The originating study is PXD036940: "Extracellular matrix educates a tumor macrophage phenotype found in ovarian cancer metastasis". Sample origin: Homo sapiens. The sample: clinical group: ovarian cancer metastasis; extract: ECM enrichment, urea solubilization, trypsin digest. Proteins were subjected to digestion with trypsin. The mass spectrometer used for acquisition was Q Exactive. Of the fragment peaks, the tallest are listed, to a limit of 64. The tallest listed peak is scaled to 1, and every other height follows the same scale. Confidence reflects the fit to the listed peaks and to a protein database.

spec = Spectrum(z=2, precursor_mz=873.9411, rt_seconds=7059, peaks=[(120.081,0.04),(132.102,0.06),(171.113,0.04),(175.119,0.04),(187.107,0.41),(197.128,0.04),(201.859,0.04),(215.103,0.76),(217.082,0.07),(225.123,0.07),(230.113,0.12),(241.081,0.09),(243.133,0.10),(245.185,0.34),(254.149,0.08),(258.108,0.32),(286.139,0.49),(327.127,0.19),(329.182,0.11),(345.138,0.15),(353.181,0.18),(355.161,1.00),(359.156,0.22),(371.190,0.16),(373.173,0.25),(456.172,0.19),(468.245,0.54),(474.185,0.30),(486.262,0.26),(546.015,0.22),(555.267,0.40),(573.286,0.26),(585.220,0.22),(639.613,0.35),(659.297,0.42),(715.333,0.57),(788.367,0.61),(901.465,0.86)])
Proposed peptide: DVASLSSQLQDTQELL
Match probability: 0.99
Elemental formula: C73H123N19O30; Organism: Homo sapiens; Precursor neutral mass: 1745.868 Da; Order taken from the database: D1-V2, S7-Q8, Q10-E14
Ion assignments:
132.10: y1
245.19: y2
215.10: b2
286.14: b3
373.17: b4
486.26: b5
573.29: b6
788.37: b8
901.47: b9
355.16: b4-H2O
468.25: b5-H2O
555.27: b6-H2O
187.11: a2
171.11: internal-VA
217.08: internal-DT
225.12: internal-EL-H2O
230.11: internal-TQ
243.13: internal-EL
258.11: internal-QE
327.13: internal-QDT-H2O
329.18: internal-SQL
345.14: internal-QDT
353.18: internal-QEL-H2O
359.16: internal-TQE
371.19: internal-QEL
474.19: internal-DTQE